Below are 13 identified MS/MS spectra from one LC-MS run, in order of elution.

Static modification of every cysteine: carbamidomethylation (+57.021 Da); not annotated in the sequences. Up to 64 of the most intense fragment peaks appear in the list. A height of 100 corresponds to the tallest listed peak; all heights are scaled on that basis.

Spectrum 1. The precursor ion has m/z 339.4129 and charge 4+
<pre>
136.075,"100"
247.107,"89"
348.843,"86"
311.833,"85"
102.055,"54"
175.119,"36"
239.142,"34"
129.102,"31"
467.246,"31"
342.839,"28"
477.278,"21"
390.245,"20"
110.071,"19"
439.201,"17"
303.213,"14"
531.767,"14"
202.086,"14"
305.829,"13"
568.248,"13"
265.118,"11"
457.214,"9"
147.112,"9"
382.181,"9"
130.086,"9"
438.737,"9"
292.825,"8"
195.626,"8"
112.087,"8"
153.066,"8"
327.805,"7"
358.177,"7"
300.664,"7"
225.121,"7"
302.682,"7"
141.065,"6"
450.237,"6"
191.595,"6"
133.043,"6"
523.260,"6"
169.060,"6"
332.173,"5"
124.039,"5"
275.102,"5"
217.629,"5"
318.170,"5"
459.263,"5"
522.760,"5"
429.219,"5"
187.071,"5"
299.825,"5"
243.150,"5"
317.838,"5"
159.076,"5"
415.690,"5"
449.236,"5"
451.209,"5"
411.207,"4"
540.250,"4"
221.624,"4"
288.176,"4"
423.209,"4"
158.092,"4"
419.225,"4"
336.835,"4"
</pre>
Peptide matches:
1. EYEGGRGESSKR | confident, 99%
Cleavages seen: 8 of 11 | Species: Homo sapiens | Order taken from the database: E1-Y2, G5-R6, G7-E8
Ion assignments:
102.055  a1
112.087  imm R-NH3
136.075  imm Y
158.092  y1-NH3
159.076  int EG-CO
169.060  int EG-H2O
175.119  y1
187.071  int EG
195.626  y3++
239.142  y4++
265.118  a2
275.102  b2-H2O
292.825  y8+++
303.213  y2
311.833  y9+++
332.173  y6++
390.245  y3
438.737  y8++
459.263  y4-H2O
467.246  y9++
477.278  y4
522.760  y10-H2O++
523.260  y10-H2O++ isotope
531.767  y10++

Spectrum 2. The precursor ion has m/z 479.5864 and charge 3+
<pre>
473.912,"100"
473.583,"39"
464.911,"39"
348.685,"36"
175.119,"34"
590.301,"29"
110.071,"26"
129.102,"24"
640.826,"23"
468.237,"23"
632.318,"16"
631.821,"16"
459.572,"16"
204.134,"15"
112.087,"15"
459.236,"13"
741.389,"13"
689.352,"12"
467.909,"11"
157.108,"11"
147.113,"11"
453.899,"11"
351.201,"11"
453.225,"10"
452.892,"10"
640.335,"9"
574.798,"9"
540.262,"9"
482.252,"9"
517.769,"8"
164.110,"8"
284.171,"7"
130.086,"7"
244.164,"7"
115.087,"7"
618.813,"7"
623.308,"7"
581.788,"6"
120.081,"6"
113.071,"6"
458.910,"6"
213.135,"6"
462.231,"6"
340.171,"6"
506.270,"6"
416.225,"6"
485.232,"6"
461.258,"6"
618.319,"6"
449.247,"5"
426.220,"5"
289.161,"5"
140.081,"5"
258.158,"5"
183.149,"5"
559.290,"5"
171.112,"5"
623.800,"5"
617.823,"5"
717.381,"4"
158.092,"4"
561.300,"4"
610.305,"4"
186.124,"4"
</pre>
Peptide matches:
1. RTPIGTDRNHNR | confident, 99%
Cleavages seen: 8 of 11 | Species: Homo sapiens | Order taken from the database: P3-I4, G5-D7
Ion assignments:
110.071  imm H
112.087  imm R-NH3
157.108  y1-H2O
158.092  y1-NH3
171.112  int IG
175.119  y1
258.158  b2
289.161  y2
340.171  y5-NH3++
348.685  y5++
426.220  y3
449.247  b8++
473.583  p-H2O+++
473.912  p-NH3+++
485.232  y8++
506.270  b9++
540.262  y4
574.798  b10++
581.788  y10-NH3++
590.301  y10++
623.308  b11-NH3++
631.821  b11++
632.318  y11-NH3++
640.826  y11++
741.389  b7

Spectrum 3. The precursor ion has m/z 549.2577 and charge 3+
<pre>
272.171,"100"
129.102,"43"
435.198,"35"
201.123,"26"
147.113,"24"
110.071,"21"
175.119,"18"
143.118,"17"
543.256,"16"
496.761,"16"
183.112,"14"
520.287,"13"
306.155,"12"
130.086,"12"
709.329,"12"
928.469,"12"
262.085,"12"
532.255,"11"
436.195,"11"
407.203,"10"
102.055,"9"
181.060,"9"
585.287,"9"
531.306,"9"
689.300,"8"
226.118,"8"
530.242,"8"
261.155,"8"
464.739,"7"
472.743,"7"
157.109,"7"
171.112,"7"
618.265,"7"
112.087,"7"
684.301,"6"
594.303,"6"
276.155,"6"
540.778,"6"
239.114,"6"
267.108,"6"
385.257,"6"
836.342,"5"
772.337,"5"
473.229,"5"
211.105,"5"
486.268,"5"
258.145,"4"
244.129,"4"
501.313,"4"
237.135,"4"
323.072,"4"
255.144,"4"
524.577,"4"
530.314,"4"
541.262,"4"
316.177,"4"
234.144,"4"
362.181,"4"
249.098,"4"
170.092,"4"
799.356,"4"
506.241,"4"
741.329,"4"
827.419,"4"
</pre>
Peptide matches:
1. EVDDKDAPRTEENK | fairly confident, 90%
Cleavages seen: 6 of 13 | Species: Homo sapiens | Order taken from the database: K5-D6, A7-E12
Ion assignments:
102.055  a1
112.087  imm R-NH3
129.102  y1-H2O
130.086  y1-NH3
147.113  y1
201.123  a2
211.105  b2-H2O
244.129  y2-NH3
261.155  y2
472.743  y8++
506.241  y13+++
543.256  p-H2O+++
594.303  y10++
684.301  b12-H2O++
709.329  y12++
741.329  b13-H2O++

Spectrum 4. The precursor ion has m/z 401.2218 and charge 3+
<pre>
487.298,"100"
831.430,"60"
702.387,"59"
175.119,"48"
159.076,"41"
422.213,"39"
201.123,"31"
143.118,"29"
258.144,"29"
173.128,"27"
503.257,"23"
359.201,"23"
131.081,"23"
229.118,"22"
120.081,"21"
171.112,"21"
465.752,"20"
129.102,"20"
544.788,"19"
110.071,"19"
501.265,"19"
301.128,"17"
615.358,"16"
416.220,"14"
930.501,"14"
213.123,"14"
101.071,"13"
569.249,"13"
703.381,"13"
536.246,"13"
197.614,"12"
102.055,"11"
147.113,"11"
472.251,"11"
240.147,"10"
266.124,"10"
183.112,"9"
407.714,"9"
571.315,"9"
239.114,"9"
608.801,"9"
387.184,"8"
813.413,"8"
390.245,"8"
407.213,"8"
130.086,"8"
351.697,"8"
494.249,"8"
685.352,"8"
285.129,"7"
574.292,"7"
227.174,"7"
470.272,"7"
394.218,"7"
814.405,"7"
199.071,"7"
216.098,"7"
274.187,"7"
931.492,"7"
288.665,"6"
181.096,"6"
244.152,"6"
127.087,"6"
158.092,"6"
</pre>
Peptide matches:
1. ISAVESQPSRK | confident, 99%
Cleavages seen: 9 of 10 | Species: Homo sapiens | Order taken from the database: S9-R10
Ion assignments:
101.071  imm Q
102.055  imm E
129.102  y1-H2O
130.086  y1-NH3
131.081  int SA-CO
143.118  int AV-CO
147.113  y1
159.076  int SA
171.112  int AV
173.128  a2
183.112  b2-H2O
201.123  b2
216.098  int SQ
229.118  int VE
244.152  y4++
258.144  int SAV
351.697  y6++
387.184  int SAVE
390.245  y3
407.213  y7-H2O++
416.220  y7++
465.752  y8++
470.272  y4-NH3
487.298  y4
544.788  y10++
615.358  y5
702.387  y6
813.413  y7-H2O
814.405  y7-NH3
831.430  y7
930.501  y8

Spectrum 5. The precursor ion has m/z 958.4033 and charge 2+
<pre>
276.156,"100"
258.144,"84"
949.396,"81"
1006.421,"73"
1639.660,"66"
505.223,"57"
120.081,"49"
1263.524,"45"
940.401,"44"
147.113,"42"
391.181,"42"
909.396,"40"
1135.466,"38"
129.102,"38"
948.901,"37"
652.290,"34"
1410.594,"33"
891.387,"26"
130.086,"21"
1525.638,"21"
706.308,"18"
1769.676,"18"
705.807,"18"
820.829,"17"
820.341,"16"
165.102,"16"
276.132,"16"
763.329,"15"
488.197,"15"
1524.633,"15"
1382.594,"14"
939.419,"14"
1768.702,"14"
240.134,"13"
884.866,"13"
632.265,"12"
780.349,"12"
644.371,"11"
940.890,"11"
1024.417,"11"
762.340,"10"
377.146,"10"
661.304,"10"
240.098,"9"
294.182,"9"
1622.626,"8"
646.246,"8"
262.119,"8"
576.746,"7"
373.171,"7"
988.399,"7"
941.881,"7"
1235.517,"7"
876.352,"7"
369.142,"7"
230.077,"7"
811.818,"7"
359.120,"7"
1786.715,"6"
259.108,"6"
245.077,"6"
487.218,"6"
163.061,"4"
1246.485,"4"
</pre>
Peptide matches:
1. FQNDRTEDEQFNDEK at M+1 | fairly confident, 90%
Cleavages seen: 12 of 14 | Species: Homo sapiens | Order taken from the database: F1-Q2, D4-R5
Ion assignments:
120.081  imm F
129.102  y1-H2O
130.086  y1-NH3
147.113  y1
230.077  int ND
245.077  int ED
258.144  y2-H2O
259.108  b2-NH3
262.119  int FN
276.132  b2
276.156  y2
359.120  int NDE
373.171  y3-H2O
377.146  int FND
391.181  y3
487.218  y4-H2O
488.197  y4-NH3
505.223  y4
632.265  b10++
652.290  y5
661.304  b5
705.807  b11++
706.308  b11++ isotope
762.340  b6
763.329  y12++
780.349  y6
811.818  b13-NH3++
820.341  b13++
876.352  b14-NH3++
884.866  b14++
891.387  b7
909.396  y7
948.901  p-H2O++
949.396  p-NH3++
988.399  b8-H2O
1006.421  b8
1024.417  y8
1135.466  b9
1246.485  b10-NH3
1263.524  b10
1382.594  a11
1410.594  b11
1524.633  b12
1525.638  y12
1622.626  b13-NH3
1639.660  b13
1768.702  b14

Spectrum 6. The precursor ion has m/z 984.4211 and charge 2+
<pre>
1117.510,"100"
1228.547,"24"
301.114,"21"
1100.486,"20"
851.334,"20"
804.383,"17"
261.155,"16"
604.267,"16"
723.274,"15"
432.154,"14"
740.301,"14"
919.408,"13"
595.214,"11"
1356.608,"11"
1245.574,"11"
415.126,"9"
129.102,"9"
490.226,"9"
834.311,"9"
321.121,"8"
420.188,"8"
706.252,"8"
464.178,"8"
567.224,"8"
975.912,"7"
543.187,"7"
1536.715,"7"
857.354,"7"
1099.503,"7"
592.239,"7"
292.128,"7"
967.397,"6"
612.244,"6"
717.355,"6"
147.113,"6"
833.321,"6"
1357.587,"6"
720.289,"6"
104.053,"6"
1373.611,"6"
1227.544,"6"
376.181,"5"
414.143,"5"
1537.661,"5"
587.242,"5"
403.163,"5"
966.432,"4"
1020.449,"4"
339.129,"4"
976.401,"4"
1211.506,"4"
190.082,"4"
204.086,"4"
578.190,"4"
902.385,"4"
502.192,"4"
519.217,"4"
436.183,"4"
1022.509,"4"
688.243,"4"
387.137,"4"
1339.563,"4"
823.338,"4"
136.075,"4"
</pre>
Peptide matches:
1. MN[Deamidated]GQYQQPTDSLNNDNK | confident, 98%
Cleavages seen: 13 of 16 | Species: Homo sapiens | Order taken from the database: M1-Q4
Ion assignments:
104.053  imm M
129.102  y1-H2O
136.075  imm Y
147.113  y1
261.155  y2
292.128  int QY
301.114  int N[Deamidated]GQ
376.181  y3
414.143  b4-H2O
415.126  b4-NH3
420.188  int QYQ
432.154  b4
464.178  int N[Deamidated]GQY
490.226  y4
567.224  a5
578.190  b5-NH3
587.242  y5-NH3
595.214  b5
604.267  y5
706.252  b6-NH3
717.355  y6
723.274  b6
804.383  y7
823.338  a7
833.321  b7-H2O
834.311  b7-NH3
851.334  b7
902.385  y8-NH3
919.408  y8
975.912  p-NH3++
1020.449  y9
1099.503  y10-H2O
1100.486  y10-NH3
1117.510  y10
1227.544  y11-H2O
1228.547  y11-NH3
1245.574  y11
1356.608  y12-NH3
1373.611  y12

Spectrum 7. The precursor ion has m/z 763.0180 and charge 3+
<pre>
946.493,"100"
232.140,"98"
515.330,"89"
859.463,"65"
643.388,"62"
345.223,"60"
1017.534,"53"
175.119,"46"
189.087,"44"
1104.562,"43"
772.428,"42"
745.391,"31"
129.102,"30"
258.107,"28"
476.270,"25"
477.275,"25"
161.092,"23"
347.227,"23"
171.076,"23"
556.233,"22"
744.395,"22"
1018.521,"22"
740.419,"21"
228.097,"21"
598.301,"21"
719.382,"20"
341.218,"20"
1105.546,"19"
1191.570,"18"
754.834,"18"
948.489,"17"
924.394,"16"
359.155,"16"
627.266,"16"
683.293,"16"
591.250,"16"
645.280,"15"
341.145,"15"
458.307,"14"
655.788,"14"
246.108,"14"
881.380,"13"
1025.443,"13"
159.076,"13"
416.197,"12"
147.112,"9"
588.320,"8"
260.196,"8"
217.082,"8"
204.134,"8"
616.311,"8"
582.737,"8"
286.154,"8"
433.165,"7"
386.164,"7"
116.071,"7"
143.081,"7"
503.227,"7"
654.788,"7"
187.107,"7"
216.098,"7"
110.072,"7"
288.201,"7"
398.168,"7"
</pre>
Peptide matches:
1. STSTGSAASSGSNSSASSEQGLLGR at M+1 | fairly confident, 90%
Cleavages seen: 12 of 24 | Species: Homo sapiens | Order taken from the database: S1-T2, S3-S14
Ion assignments:
143.081  int AA
159.076  int TG
161.092  a2
171.076  b2-H2O
175.119  y1
189.087  b2
216.098  int GSA
217.082  int SE
228.097  int STG-H2O
232.140  y2
246.108  int STG
258.107  b3-H2O
341.218  int GLLG
345.223  y3
359.155  b4-H2O
458.307  y4
515.330  y5
643.388  y6
645.280  b8-H2O
772.428  y7
859.463  y8
946.493  y9
1017.534  y10
1104.562  y11

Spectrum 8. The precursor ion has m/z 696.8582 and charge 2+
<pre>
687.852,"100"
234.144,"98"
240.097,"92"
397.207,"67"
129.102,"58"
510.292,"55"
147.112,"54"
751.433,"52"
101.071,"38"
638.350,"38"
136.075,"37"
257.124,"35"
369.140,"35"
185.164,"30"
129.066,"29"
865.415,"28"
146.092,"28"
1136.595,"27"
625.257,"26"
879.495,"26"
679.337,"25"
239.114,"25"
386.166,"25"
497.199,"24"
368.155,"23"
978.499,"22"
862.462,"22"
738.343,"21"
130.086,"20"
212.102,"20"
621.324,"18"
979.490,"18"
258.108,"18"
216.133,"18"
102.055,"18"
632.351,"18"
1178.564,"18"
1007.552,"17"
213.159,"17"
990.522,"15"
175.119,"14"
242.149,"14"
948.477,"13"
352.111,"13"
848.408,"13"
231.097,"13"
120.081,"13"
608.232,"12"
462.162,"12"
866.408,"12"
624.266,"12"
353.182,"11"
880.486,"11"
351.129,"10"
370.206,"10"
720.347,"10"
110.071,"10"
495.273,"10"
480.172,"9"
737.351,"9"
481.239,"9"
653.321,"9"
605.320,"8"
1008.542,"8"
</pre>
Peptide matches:
1. QQEQQLQLYSK | confident, 99%
Cleavages seen: 9 of 10 | Species: Homo sapiens | Order taken from the database: none
Ion assignments:
101.071  a1
102.055  imm E
129.102  y1-H2O
130.086  y1-NH3
136.075  imm Y
147.112  y1
216.133  y2-H2O
234.144  y2
239.114  b2-H2O
240.097  b2-NH3
242.149  int QL
257.124  b2
258.108  int QE
368.155  b3-H2O
369.140  b3-NH3
370.206  int QQL
386.166  b3
397.207  y3
495.273  y8-H2O++
497.199  b4-NH3
510.292  y4
621.324  y5-NH3
624.266  b5-H2O
625.257  b5-NH3
638.350  y5
687.852  p-H2O++
737.351  b6-H2O
738.343  b6-NH3
751.433  y6
862.462  y7-NH3
865.415  b7-H2O
879.495  y7
978.499  b8-H2O
979.490  b8-NH3
990.522  y8-NH3
1007.552  y8
1136.595  y9

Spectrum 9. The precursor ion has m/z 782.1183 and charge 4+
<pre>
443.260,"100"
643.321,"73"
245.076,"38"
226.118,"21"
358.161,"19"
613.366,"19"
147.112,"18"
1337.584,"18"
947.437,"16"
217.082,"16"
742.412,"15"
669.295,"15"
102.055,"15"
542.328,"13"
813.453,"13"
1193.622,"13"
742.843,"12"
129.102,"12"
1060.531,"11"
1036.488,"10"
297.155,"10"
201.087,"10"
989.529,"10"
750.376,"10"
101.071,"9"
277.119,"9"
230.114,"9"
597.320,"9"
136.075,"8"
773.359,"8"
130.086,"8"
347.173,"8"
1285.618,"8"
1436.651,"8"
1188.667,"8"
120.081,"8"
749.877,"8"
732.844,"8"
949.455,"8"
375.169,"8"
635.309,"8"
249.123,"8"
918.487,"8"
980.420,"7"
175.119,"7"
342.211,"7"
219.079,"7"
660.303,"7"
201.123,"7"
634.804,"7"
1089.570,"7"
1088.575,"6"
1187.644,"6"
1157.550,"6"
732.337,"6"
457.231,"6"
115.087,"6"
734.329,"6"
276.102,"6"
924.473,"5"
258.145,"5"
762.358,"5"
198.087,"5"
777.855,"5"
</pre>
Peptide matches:
1. DEIVEIHEENEVASGTQSGGTEAEAVPAQK at M+1 | fairly confident, 90%
Cleavages seen: 10 of 29 | Species: Homo sapiens | Order taken from the database: D1-E2, E5-E11, A13-A23, P27-Q29
Ion assignments:
101.071  imm Q
102.055  imm E
129.102  y1-H2O
130.086  y1-NH3
147.112  y1
201.087  int EA
217.082  a2
230.114  int TQ
245.076  b2
258.145  y2-NH3
297.155  int PAQ
358.161  b3
443.260  y4
457.231  b4
542.328  y5
613.366  y6
669.295  b11++
742.412  y7
924.473  y9-H2O
947.437  b8-H2O
1337.584  b11
1436.651  b12

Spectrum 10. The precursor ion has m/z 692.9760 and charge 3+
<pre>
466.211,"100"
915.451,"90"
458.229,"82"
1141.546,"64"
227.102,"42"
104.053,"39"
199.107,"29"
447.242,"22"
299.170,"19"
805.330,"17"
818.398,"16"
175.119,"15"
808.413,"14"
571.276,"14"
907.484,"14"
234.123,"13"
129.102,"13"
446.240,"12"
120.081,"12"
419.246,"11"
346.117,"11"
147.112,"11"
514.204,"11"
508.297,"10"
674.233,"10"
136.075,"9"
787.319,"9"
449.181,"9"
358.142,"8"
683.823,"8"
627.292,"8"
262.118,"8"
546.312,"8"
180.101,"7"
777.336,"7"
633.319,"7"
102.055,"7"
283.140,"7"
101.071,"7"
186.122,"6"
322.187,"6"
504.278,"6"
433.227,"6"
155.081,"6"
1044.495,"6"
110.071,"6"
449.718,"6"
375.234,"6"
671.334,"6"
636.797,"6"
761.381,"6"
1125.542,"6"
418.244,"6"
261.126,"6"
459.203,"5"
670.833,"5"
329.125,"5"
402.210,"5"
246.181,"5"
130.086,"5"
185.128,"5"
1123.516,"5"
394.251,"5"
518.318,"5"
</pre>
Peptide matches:
1. CSVCGGAIMPEPGQEETVR | confident, 99%
Cleavages seen: 10 of 18 | Species: Homo sapiens | Order taken from the database: C1-I8, T17-V18
Ion assignments:
101.071  imm Q
102.055  imm E
104.053  imm M
155.081  int PG
175.119  y1
185.128  int AI
199.107  int PE-CO
227.102  int PE
283.140  int PGQ
299.170  int GGAI
329.125  b3-H2O
346.117  int CGGA
358.142  int MPE
375.234  y3
449.718  y8-NH3++
458.229  y8++
504.278  y4
571.276  y10++
633.319  y5
636.797  y11++
674.233  b7-H2O
761.381  y6
777.336  a8
787.319  b8-H2O
805.330  b8
818.398  y7
915.451  y8
1044.495  y9
1141.546  y10

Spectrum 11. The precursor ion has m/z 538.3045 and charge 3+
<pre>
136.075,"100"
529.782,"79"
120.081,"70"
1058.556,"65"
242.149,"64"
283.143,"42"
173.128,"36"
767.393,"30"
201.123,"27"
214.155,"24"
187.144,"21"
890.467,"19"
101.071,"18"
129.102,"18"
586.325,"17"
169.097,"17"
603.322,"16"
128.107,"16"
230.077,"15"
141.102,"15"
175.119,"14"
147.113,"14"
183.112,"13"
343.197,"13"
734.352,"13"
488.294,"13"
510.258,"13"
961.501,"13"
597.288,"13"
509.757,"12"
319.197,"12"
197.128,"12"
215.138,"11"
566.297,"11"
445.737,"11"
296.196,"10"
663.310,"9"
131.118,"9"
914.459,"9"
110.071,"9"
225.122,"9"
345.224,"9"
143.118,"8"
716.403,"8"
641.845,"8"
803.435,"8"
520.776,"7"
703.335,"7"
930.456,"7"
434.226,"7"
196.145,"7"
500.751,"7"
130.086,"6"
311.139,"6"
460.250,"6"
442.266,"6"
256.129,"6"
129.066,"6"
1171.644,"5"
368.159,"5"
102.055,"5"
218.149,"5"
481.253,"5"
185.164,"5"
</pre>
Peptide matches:
1. VTLQIPASSLDANRK | confident, 99%
Cleavages seen: 10 of 14 | Species: Homo sapiens | Order taken from the database: V1-T2, L3-Q4, A12-R14
Ion assignments:
101.071  imm Q
129.102  y1-H2O
130.086  y1-NH3
147.113  y1
173.128  a2
183.112  b2-H2O
201.123  b2
256.129  int PAS
296.196  b3-H2O
343.197  int TLQ
442.266  b4
445.737  y8++
481.253  y9++
488.294  y4
520.776  y10-H2O++
529.782  y10++
586.325  y11++
603.322  y5
641.845  y12-NH3++
716.403  y6
803.435  y7
890.467  y8
961.501  y9
1058.556  y10
1171.644  y11

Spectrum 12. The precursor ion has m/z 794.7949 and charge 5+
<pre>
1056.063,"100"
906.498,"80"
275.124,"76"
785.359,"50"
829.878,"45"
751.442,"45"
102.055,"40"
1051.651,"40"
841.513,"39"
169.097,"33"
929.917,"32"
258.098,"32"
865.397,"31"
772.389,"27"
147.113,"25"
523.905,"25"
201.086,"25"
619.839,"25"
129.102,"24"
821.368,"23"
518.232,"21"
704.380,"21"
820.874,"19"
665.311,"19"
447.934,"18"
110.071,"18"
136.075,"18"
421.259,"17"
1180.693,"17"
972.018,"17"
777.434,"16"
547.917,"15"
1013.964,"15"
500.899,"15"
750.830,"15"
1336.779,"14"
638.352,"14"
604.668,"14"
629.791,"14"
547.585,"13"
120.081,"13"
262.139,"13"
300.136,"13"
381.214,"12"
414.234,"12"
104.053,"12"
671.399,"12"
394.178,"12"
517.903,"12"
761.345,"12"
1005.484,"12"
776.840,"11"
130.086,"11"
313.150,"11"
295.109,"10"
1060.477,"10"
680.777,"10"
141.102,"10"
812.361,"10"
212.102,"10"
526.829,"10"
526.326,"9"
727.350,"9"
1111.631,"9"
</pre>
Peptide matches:
1. HHPSNKEEEGLANGSAAEPAMPNTYGVEPLPQEVLKK at M+1 | fairly confident, 90%
Cleavages seen: 14 of 36 | Species: Homo sapiens | Order taken from the database: P3-L11, N13-G14, S15-A16, P19-A20, P22-Y25, G26-V27, P29-L30, P31-K36
Ion assignments:
102.055  imm E
104.053  imm M
110.071  imm H
129.102  y1-H2O
130.086  y1-NH3
136.075  imm Y
141.102  int PA-CO
147.113  y1
169.097  int PA
201.086  int AE
212.102  int PN
275.124  b2
300.136  int PAM
313.150  int PNT
421.259  y7++
500.899  b14+++
526.326  y9++
526.829  y9++ isotope
604.668  y16+++
629.791  b11++
665.311  b12++
704.380  y19+++
785.359  b15-H2O++
820.874  b16-H2O++
821.368  b16-NH3++
829.878  b16++
841.513  y7
865.397  b17++
906.498  y16++
929.917  b18++
972.018  y17++
1013.964  b20++
1051.651  y9
1056.063  y19++
1180.693  y10
1336.779  y12

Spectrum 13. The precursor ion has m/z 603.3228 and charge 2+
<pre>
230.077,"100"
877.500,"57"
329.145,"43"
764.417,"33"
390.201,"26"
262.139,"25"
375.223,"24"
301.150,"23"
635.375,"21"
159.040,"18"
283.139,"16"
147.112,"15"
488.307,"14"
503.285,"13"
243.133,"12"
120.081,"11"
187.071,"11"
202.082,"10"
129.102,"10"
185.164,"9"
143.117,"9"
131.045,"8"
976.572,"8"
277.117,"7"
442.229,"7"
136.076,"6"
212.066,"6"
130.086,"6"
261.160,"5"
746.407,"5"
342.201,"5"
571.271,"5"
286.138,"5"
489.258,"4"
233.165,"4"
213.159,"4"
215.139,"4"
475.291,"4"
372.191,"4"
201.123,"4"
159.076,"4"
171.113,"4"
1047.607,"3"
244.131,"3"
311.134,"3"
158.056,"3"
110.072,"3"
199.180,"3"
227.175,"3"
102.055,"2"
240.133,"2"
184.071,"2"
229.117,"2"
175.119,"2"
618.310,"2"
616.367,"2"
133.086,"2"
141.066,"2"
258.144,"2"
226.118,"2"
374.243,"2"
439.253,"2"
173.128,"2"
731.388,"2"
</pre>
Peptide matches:
1. [Carbamyl]-DAVIEFLLDK | confident, 99%
Cleavages seen: 9 of 9 | Species: Homo sapiens | Order taken from the database: none
Ion assignments:
102.055  imm E
120.081  imm F
129.102  y1-H2O
130.086  y1-NH3
131.045  a1
143.117  int AV-CO
147.112  y1
159.040  b1
171.113  int AV
185.164  int VI-CO
199.180  int LL-CO
201.123  int LD-CO
202.082  a2
212.066  b2-H2O
213.159  int VI
215.139  int IE-CO
227.175  int LL
229.117  int LD
230.077  b2
233.165  int FL-CO
243.133  int IE
244.131  y2-H2O
261.160  int FL
262.139  y2
277.117  int EF
301.150  a3
311.134  b3-H2O
329.145  b3
342.201  int VIE
372.191  int IEF-H2O
374.243  int FLL
375.223  y3
390.201  int IEF
439.253  y7++
442.229  b4
488.307  y4
503.285  int IEFL
571.271  b5
635.375  y5
746.407  y6-H2O
764.417  y6
877.500  y7
976.572  y8
1047.607  y9

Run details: Sampled organism(s): Homo sapiens. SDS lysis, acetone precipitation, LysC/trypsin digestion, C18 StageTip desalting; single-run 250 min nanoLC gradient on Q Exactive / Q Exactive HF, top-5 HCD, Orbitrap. Conditions of this sample: material: cell line; strain: TYKNUCP. Digestion: trypsin. Precursor fragmentation: HCD.